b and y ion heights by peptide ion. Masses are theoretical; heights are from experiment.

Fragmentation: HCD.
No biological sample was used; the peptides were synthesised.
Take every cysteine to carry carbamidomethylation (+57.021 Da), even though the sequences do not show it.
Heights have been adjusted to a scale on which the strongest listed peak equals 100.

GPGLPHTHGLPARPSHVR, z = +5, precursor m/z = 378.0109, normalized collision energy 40
> peak 155.081 37 b2
> peak 175.119 100 y1
> peak 206.127 4 y3++
> peak 212.103 14 b3
> peak 251.149 12 y6+++
> peak 274.187 15 y2
> peak 298.169 4 y5++
> peak 307.179 5 y8+++
> peak 376.220 6 y6++
> peak 399.206 5 b8++
> peak 409.567 8 y11+++
> peak 411.246 7 y3
> peak 411.738 18 y7++
> peak 460.265 71 y8++
> peak 488.936 4 y13+++
> peak 521.287 5 y14+++
> peak 545.317 25 y10++
> peak 595.331 40 y5
> peak 613.847 31 y11++
> peak 646.355 11 b13++
> peak 664.371 32 y12++

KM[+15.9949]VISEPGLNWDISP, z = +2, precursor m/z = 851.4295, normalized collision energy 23
> peak 116.071 36 y1
> peak 203.103 71 y2
> peak 276.138 3 b2
> peak 316.187 4 y3
> peak 375.206 4 b3
> peak 431.214 3 y4
> peak 488.290 19 b4
> peak 543.287 5 b10++
> peak 575.322 9 b5
> peak 617.293 3 y5
> peak 636.326 10 b11++
> peak 693.840 64 b12++
> peak 704.365 58 b6
> peak 731.336 3 y6
> peak 750.382 54 b13++
> peak 793.898 100 b14++
> peak 801.417 9 b7
> peak 858.439 2 b8
> peak 971.523 15 b9
> peak 998.494 24 y9
> peak 1085.566 12 b10
> peak 1127.537 3 y10
> peak 1214.569 4 y11
> peak 1271.645 5 b11
> peak 1386.672 8 b12
> peak 1499.756 10 b13

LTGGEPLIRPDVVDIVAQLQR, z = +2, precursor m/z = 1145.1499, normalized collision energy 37
> peak 175.119 57 y1
> peak 215.139 8 b2
> peak 272.160 1 b3
> peak 303.178 9 y2
> peak 329.182 5 b4
> peak 416.262 8 y3
> peak 458.225 13 b5
> peak 544.320 8 y4
> peak 555.277 7 b6
> peak 575.317 2 b11++
> peak 615.357 13 y5
> peak 624.851 3 b12++
> peak 668.361 13 b7
> peak 714.426 8 y6
> peak 731.899 17 b14++
> peak 754.931 4 y13++
> peak 781.445 7 b8
> peak 788.441 5 b15++
> peak 811.473 6 y14++
> peak 827.510 100 y7
> peak 837.975 4 b16++
> peak 873.493 3 b17++
> peak 916.541 71 y16++
> peak 937.547 17 b9
> peak 942.537 9 y8
> peak 1009.573 3 y18++
> peak 1041.605 11 y9
> peak 1140.674 58 y10
> peak 1149.626 53 b11
> peak 1248.695 8 b12
> peak 1255.700 3 y11
> peak 1347.763 3 b13
> peak 1352.753 62 y12
> peak 1462.790 59 b14
> peak 1575.874 7 b15
> peak 1674.943 6 b16
> peak 1745.980 5 b17

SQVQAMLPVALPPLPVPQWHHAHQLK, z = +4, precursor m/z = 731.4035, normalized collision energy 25
> peak 147.113 1 y1
> peak 216.098 6 b2
> peak 260.197 1 y2
> peak 315.166 3 b3
> peak 388.255 1 y3
> peak 435.738 1 y7++
> peak 443.225 1 b4
> peak 493.265 1 y12+++
> peak 514.262 3 b5
> peak 525.314 1 y4
> peak 563.311 1 y14+++
> peak 592.807 1 y9++
> peak 595.662 100 y15+++
> peak 633.356 1 y16+++
> peak 641.334 2 y10++
> peak 645.302 5 b6
> peak 722.409 2 y19+++
> peak 733.410 1 y6
> peak 739.394 8 y12++
> peak 758.387 13 b7
> peak 760.104 1 y20+++
> peak 795.936 1 y13++
> peak 844.463 14 y14++
> peak 855.439 1 b8
> peak 870.469 1 y7
> peak 888.472 1 b24+++
> peak 892.989 76 y15++
> peak 949.531 3 y16++
> peak 954.508 3 b9
> peak 985.050 2 y17++
> peak 1025.545 11 b10
> peak 1083.110 3 y19++
> peak 1138.629 5 b11
> peak 1139.652 3 y20++
> peak 1281.660 1 y10
> peak 1477.781 1 y12